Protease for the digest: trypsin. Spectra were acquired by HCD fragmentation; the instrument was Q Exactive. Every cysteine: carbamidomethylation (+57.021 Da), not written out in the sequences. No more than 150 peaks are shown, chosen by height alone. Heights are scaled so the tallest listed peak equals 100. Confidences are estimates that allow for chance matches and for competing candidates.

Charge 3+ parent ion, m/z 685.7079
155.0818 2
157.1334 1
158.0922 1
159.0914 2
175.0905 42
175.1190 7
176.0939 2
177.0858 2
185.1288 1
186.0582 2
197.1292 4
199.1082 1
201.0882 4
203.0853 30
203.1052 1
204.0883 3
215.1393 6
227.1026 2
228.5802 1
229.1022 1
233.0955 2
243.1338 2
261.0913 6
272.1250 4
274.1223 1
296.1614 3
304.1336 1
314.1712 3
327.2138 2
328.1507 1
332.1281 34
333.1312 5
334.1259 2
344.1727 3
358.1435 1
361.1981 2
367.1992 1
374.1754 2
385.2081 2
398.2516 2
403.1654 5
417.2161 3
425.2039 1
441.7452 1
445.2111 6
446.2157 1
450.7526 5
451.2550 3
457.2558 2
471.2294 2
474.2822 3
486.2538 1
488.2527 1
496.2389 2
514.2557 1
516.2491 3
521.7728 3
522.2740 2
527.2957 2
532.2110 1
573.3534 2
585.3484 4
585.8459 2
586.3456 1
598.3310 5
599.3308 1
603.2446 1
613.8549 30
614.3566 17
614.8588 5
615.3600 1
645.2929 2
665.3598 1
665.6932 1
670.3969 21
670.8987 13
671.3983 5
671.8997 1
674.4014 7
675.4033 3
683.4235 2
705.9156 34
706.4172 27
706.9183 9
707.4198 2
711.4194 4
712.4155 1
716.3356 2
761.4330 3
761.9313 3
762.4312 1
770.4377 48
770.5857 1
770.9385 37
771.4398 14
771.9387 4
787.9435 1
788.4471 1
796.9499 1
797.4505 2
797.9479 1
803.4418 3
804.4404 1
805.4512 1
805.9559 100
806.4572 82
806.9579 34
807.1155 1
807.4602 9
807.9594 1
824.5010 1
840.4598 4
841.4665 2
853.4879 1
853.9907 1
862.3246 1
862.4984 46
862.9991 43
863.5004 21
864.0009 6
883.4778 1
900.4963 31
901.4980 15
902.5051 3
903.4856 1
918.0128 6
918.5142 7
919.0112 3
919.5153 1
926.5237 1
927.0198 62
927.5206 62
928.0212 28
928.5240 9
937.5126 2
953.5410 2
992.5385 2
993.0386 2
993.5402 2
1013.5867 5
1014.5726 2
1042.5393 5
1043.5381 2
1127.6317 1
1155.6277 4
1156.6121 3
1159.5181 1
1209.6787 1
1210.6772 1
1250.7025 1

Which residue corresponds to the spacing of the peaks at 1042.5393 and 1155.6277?
The step is 113.0884; leucine or isoleucine (L/I) has residue mass 113.0841 and matches it.

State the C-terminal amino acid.
Residue: arginine (R).

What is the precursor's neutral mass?
By the relation M = (m/z − 1.00728) × 3, M is 2054.102 Da.

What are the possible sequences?
AMEIAEALGRIPQ(deam)TVLWR (0.99)

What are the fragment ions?
* 175.1190 = y1+
* 361.1981 = y2+
* 474.2822 = y3+
* 573.3534 = y4+
* 674.4014 = y5+
* 803.4418 = y6+
* 900.4963 = y7+
* 450.7526 = y7++
* 1013.5867 = y8+
* 585.3484 = y9++
* 613.8549 = y10++
* 670.3969 = y11++
* 705.9156 = y12++
* 770.4377 = y13++
* 805.9559 = y14++
* 862.4984 = y15++
* 927.0198 = y16++
* 992.5385 = y17++
* 203.0853 = b2+
* 332.1281 = b3+
* 445.2111 = b4+
* 516.2491 = b5+
* 645.2929 = b6+
* 716.3356 = b7+
* 1042.5393 = b10+
* 521.7728 = b10++
* 1155.6277 = b11+
* 158.0922 = y1-NH3+
* 344.1727 = y2-NH3+
* 457.2558 = y3-NH3+
* 883.4778 = y7-NH3+
* 441.7452 = y7-H2O++
* 1209.6787 = y10-NH3+
* 761.4330 = y13-H2O++
* 796.9499 = y14-H2O++
* 797.4505 = y14-NH3++
* 853.4879 = y15-H2O++
* 918.0128 = y16-H2O++
* 175.0905 = a2+
* 304.1336 = a3+
* 417.2161 = a4+
* 488.2527 = a5+
* 1127.6317 = a11+
* 157.1334 = internal IA-CO
* 185.1288 = internal IA
* 199.1082 = internal PQ(deam)-CO
* 201.0882 = internal AE
* 215.1393 = internal EI-CO
* 227.1026 = internal PQ(deam)
* 233.0955 = internal ME-CO
* 243.1338 = internal EI
* 261.0913 = internal ME
* 272.1250 = internal AEA
* 296.1614 = internal EIA-H2O
* 314.1712 = internal EIA
* 327.2138 = internal LGR
* 328.1507 = internal PQ(deam)T
* 374.1754 = internal MEI
* 385.2081 = internal IAEA
* 398.2516 = internal ALGR
* 159.0914 = W immonium
* 176.0939 = a2+ isotope
* 204.0883 = b2+ isotope
* 333.1312 = b3+ isotope
* 446.2157 = b4+ isotope
* 451.2550 = y7++ isotope
* 522.2740 = b10++ isotope
* 585.8459 = y9++ isotope
* 586.3456 = y9++ 2nd isotope
* 614.3566 = y10++ isotope
* 614.8588 = y10++ 2nd isotope
* 615.3600 = y10++ 3rd isotope
* 670.8987 = y11++ isotope
* 671.3983 = y11++ 2nd isotope
* 671.8997 = y11++ 3rd isotope
* 675.4033 = y5+ isotope
* 706.4172 = y12++ isotope
* 706.9183 = y12++ 2nd isotope
* 707.4198 = y12++ 3rd isotope
* 761.9313 = y13-H2O++ isotope
* 762.4312 = y13-H2O++ 2nd isotope
* 770.9385 = y13++ isotope
* 771.4398 = y13++ 2nd isotope
* 771.9387 = y13++ 3rd isotope
* 797.9479 = y14-NH3++ isotope
* 804.4404 = y6+ isotope
* 806.4572 = y14++ isotope
* 806.9579 = y14++ 2nd isotope
* 807.4602 = y14++ 3rd isotope
* 853.9907 = y15-H2O++ isotope
* 862.9991 = y15++ isotope
* 863.5004 = y15++ 2nd isotope
* 864.0009 = y15++ 3rd isotope
* 901.4980 = y7+ isotope
* 902.5051 = y7+ 2nd isotope
* 918.5142 = y16-H2O++ isotope
* 919.0112 = y16-H2O++ 2nd isotope
* 919.5153 = y16-H2O++ 3rd isotope
* 927.5206 = y16++ isotope
* 928.0212 = y16++ 2nd isotope
* 928.5240 = y16++ 3rd isotope
* 993.0386 = y17++ isotope
* 993.5402 = y17++ 2nd isotope
* 1043.5381 = b10+ isotope
* 1210.6772 = y10-NH3+ isotope

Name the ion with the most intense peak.
The peak at m/z 805.9559 is y14++: the last 14 residues (AEALGRIPQTVLWR), charge 2+.

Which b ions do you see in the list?
b2, b3, b4, b5, b6, b7, b10 and b11.

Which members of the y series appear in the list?
y1, y2, y3, y4, y5, y6, y7, y8, y9, y10, y11, y12, y13, y14, y15, y16 and y17.

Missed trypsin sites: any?
Missed cleavages: 1; C-terminal to R10.